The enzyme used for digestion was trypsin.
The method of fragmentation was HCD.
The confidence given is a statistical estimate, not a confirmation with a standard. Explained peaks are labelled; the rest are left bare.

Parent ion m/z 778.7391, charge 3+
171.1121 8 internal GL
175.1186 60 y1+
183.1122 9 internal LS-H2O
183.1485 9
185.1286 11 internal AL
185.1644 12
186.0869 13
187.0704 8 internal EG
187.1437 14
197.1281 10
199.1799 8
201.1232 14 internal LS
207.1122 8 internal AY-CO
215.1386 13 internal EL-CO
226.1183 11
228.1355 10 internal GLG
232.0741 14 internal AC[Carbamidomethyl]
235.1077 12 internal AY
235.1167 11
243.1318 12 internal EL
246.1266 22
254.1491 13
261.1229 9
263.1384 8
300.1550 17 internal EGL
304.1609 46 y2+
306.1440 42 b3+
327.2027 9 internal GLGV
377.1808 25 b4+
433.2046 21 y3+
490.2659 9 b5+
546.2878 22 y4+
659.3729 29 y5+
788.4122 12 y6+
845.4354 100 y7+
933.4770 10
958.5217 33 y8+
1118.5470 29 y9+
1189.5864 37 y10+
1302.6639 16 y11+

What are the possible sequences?
AAYALSEGLGVIAC[Carbamidomethyl]IGELLEER, 99%

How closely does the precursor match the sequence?
Compared with the calculated m/z (778.7385), the error amounts to +0.8 ppm.